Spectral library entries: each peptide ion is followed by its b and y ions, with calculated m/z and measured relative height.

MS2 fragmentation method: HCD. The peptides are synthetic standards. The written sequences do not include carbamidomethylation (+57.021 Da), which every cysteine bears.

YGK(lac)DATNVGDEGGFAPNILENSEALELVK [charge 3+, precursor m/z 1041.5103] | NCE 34
mz[1568.853]=487 y14
mz[1244.673]=519 y11
mz[1131.589]=701 y10
mz[1002.547]=454 y9
mz[939.929]=175 b18^2
mz[921.431]=206 b8
mz[888.504]=190 y8
mz[536.235]=239 b4
mz[488.308]=290 y4
mz[421.208]=233 b3
mz[147.113]=999 y1

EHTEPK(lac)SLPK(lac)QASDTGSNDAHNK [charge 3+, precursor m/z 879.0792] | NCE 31
mz[1544.694]=42 y14
mz[1490.749]=64 b12
mz[1344.578]=424 y13
mz[1291.653]=30 b10
mz[1245.062]=58 b22^2
mz[1216.519]=622 y12
mz[1185.064]=110 y21^2
mz[1145.482]=664 y11
mz[1091.537]=110 b9
mz[1070.019]=158 y19^2
mz[1058.450]=362 y10
mz[994.484]=951 b8
mz[943.423]=157 y9
mz[846.907]=146 b14^2
mz[842.375]=191 y8
mz[821.377]=739 y15^2
mz[794.368]=474 b6
mz[772.850]=90 y14^2
mz[698.322]=421 y6
mz[646.330]=117 b10^2
mz[608.763]=62 y12^2
mz[594.252]=76 b5
mz[573.245]=969 y11^2
mz[497.199]=118 b4
mz[469.252]=200 y4
mz[398.215]=199 y3
mz[368.156]=72 b3
mz[267.109]=999 b2
mz[261.156]=138 y2
mz[147.113]=349 y1
mz[131.081]=76 y2^2

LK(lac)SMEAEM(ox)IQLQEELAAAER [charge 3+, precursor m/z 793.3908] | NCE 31
mz[1490.723]=7 b12
mz[1370.727]=54 y12
mz[1362.664]=27 b11
mz[1257.643]=291 y11
mz[1249.580]=97 b10
mz[1129.585]=656 y10
mz[1121.522]=103 b9
mz[1016.501]=888 y9
mz[1008.438]=354 b8
mz[966.968]=10 b16^2
mz[888.442]=999 y8
mz[861.402]=265 b7
mz[823.906]=27 y14^2
mz[810.386]=27 b13^2
mz[759.400]=561 y7
mz[759.385]=561 y13^2
mz[732.360]=249 b6
mz[681.836]=56 b11^2
mz[661.323]=336 b5
mz[630.357]=429 y6
mz[625.294]=36 b10^2
mz[565.296]=27 y10^2
mz[561.264]=42 b9^2
mz[532.280]=127 b4
mz[517.273]=696 y5
mz[508.754]=31 y9^2
mz[504.722]=385 b8^2
mz[446.236]=509 y4
mz[431.205]=85 b7^2
mz[401.239]=166 b3
mz[375.199]=337 y3
mz[366.683]=39 b6^2
mz[331.165]=47 b5^2
mz[314.207]=480 b2
mz[304.162]=241 y2
mz[259.140]=9 y5^2
mz[175.119]=386 y1

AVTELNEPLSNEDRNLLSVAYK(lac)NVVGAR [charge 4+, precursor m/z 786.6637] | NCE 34
mz[1348.758]=59 y12
mz[1235.674]=168 y11
mz[1148.642]=59 y10
mz[1049.574]=174 y9
mz[978.537]=120 y8
mz[815.473]=45 y7
mz[788.446]=999 y14^2
mz[615.357]=41 y6
mz[402.246]=20 y4
mz[303.178]=45 y3
mz[175.119]=198 y1
mz[171.113]=25 b2

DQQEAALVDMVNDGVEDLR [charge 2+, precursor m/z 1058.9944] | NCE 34
mz[1745.837]=129 y16
mz[1545.758]=346 y14
mz[1474.721]=246 y13
mz[1361.637]=353 y12
mz[1262.568]=792 y11
mz[1147.541]=270 y10
mz[1016.501]=153 y9
mz[917.432]=323 y8
mz[688.362]=815 y6
mz[501.194]=166 b4
mz[288.203]=999 y2
mz[244.093]=291 b2
mz[175.119]=553 y1

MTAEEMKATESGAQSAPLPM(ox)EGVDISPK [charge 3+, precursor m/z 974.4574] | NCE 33
mz[1298.666]=999 y12
mz[1088.529]=546 y10
mz[844.441]=152 y8
mz[559.309]=94 y5
mz[544.768]=581 y10^2
mz[444.282]=98 y4
mz[331.198]=126 y3
mz[244.166]=259 y2
mz[147.113]=163 y1

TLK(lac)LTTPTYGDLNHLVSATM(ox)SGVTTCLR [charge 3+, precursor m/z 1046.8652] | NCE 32
mz[1839.985]=3 b16
mz[1511.756]=15 y14
mz[1482.738]=25 b27^2
mz[1398.672]=14 y13
mz[1362.670]=1 y25^2
mz[1306.128]=2 y24^2
mz[1255.604]=1 y23^2
mz[1123.572]=7 b20^2
mz[1106.030]=23 y20^2
mz[1091.598]=10 b9
mz[1040.486]=2 y9
mz[1024.499]=23 y19^2
mz[999.531]=1 b18^2
mz[995.988]=7 y18^2
mz[938.474]=4 y17^2
mz[893.451]=4 y8
mz[881.932]=7 y16^2
mz[827.487]=4 b7
mz[824.911]=10 y15^2
mz[814.420]=4 b14^2
mz[806.419]=25 y7
mz[730.435]=37 b6
mz[650.329]=7 y5
mz[629.387]=76 b5
mz[528.339]=218 b4
mz[415.255]=999 b3
mz[403.713]=1 y7^2
mz[288.203]=21 y2
mz[215.139]=122 b2
mz[175.119]=62 y1

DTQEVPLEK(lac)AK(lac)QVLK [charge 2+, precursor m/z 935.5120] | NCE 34
mz[1525.884]=33 y12
mz[1396.841]=72 y11
mz[1297.773]=999 y10
mz[1200.720]=52 y9
mz[1087.636]=100 y8
mz[958.593]=114 y7
mz[758.477]=106 y6
mz[687.440]=88 y5
mz[649.390]=87 y10^2
mz[573.251]=54 b5
mz[487.324]=72 y4
mz[474.183]=519 b4
mz[359.265]=28 y3
mz[345.140]=164 b3
mz[260.197]=51 y2
mz[217.082]=76 b2
mz[147.113]=74 y1

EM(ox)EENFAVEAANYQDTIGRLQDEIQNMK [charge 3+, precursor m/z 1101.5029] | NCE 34
mz[1545.805]=276 y13
mz[1384.669]=324 y24^2
mz[1331.674]=434 y11
mz[1218.595]=420 y21^2
mz[1169.061]=999 y20^2
mz[1118.551]=263 y9
mz[1104.539]=525 y19^2
mz[1033.502]=239 y17^2
mz[877.408]=247 y7
mz[762.381]=516 y6
mz[633.339]=238 y5
mz[520.255]=428 y4
mz[406.128]=498 b3
mz[392.196]=780 y3
mz[278.153]=682 y2
mz[277.085]=672 b2
mz[147.113]=584 y1

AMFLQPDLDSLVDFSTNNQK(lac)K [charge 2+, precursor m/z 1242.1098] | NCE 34
mz[1892.924]=185 y16
mz[1567.760]=78 y13
mz[1452.733]=109 y12
mz[1365.701]=55 y11
mz[1252.617]=181 y10
mz[1153.548]=260 y9
mz[1118.519]=38 b10
mz[1038.521]=340 y8
mz[891.453]=325 y7
mz[804.421]=132 y6
mz[703.373]=108 y5
mz[591.296]=44 b5
mz[589.330]=117 y4
mz[475.287]=32 y3
mz[463.237]=195 b4
mz[350.153]=999 b3
mz[347.229]=213 y2
mz[203.085]=655 b2
mz[147.113]=45 y1

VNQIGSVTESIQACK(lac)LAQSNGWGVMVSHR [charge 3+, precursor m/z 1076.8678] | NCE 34
mz[1142.552]=462 y10
mz[785.409]=772 y7
mz[629.319]=356 y5
mz[399.210]=742 y3
mz[342.177]=999 b3
mz[214.119]=614 b2
mz[175.119]=647 y1

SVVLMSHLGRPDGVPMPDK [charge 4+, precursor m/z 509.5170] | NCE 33
mz[1281.662]=27 y12
mz[1168.578]=78 y11
mz[955.455]=55 y9
mz[875.442]=142 y16^2
mz[818.900]=478 y15^2
mz[754.392]=206 b7
mz[753.380]=433 y14^2
mz[743.376]=90 y7
mz[724.888]=25 b14^2
mz[709.864]=183 y13^2
mz[675.353]=62 b13^2
mz[641.335]=195 y12^2
mz[617.333]=203 b6
mz[616.987]=116 y17^3
mz[587.286]=342 y5
mz[584.793]=213 y11^2
mz[583.964]=298 y16^3
mz[546.269]=177 y15^3
mz[502.589]=172 y14^3
mz[490.233]=42 y4
mz[473.578]=217 y13^3
mz[359.193]=999 y3
mz[294.147]=74 y5^2
mz[286.176]=84 b3
mz[262.140]=175 y2
mz[187.108]=496 b2
mz[147.113]=337 y1

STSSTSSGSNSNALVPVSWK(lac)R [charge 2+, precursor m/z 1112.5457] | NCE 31
mz[1861.940]=7 y17
mz[1760.893]=6 y16
mz[1673.861]=7 y15
mz[1586.828]=15 y14
mz[1576.745]=3 b17
mz[1529.807]=15 y13
mz[1442.775]=27 y12
mz[1380.624]=21 b15
mz[1328.732]=39 y11
mz[1281.555]=10 b14
mz[1241.700]=17 y10
mz[1168.471]=14 b13
mz[1127.657]=22 y9
mz[1097.434]=15 b12
mz[1056.620]=66 y8
mz[983.391]=10 b11
mz[943.536]=131 y7
mz[896.359]=13 b10
mz[844.468]=999 y6
mz[782.316]=1 b9
mz[747.415]=6 y5
mz[695.284]=9 b8
mz[648.346]=96 y4
mz[561.314]=40 y3
mz[551.231]=6 b6
mz[464.199]=1 b5
mz[375.235]=29 y2
mz[363.151]=1 b4
mz[276.119]=5 b3
mz[189.087]=13 b2
mz[175.119]=51 y1